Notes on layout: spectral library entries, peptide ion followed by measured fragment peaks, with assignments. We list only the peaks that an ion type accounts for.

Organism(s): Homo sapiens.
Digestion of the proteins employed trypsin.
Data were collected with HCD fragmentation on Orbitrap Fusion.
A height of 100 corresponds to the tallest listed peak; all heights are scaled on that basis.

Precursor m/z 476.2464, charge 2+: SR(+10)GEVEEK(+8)
137.116:37 y1-H2O;
155.127:33 y1;
229.118:2 internal-EV;
237.122:5 b2-NH3;
254.149:5 b2;
266.159:39 y2-H2O;
284.169:21 y2;
286.139:1 internal-GEV;
311.171:1 b3;
334.664:1 b6++;
395.201:8 y3-H2O;
412.218:6 a4;
413.214:3 y3;
440.213:35 b4;
467.243:7 prec-H2O++;
511.287:12 a5;
512.282:5 y4;
521.267:3 b5-H2O;
539.282:34 b5;
640.329:39 a6;
668.324:100 b6;
698.343:7 y6;
769.372:40 a7;
779.351:3 b7-H2O;
797.367:46 b7
Posterior probability: 0.99

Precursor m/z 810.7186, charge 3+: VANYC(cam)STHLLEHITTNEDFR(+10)
136.075:17 immonium Y;
143.118:15 a2;
171.112:19 b2;
186.087:10 internal-AN;
187.144:30 internal-IT-CO;
215.139:11 internal-IT;
285.154:29 b3;
332.196:92 y2;
420.226:12 a4;
447.216:8 y3;
448.220:9 b4;
690.318:13 y5;
791.363:28 y6;
817.910:16 y13++;
892.407:100 y7;
911.956:22 y15++;
991.967:33 y16++;
992.475:54 b17++;
1005.490:45 y8;
1073.496:33 y17++;
1130.516:24 y18++;
1142.539:24 y9;
1166.042:10 y19++;
1166.539:18 y19++ M+1;
1271.589:23 y10;
1384.668:18 y11
Posterior probability: 0.99

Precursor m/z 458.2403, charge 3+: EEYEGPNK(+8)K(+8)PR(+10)
136.076:98 immonium Y;
185.127:9 y1;
212.103:8 internal-PN;
231.097:17 a2;
241.081:16 b2-H2O;
282.180:29 y2;
293.113:12 internal-EY;
383.252:19 y6++;
403.245:8 y7-NH3++;
411.761:100 y7++;
418.288:29 y3;
467.275:62 y8-H2O++;
476.282:28 y8++;
554.398:21 y4;
557.818:31 y9++;
668.442:20 y5;
822.510:13 y7
Posterior probability: 0.99

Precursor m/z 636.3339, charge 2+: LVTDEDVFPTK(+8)
120.081:29 immonium F;
155.126:9 y1;
185.165:99 a2;
213.159:31 b2;
353.228:62 y3;
500.298:33 y4;
599.371:13 y5;
627.318:9 prec-H2O++;
714.386:15 y6;
843.429:22 y7;
958.460:13 y8;
1059.510:100 y9;
1158.574:10 y10
Posterior probability: 0.99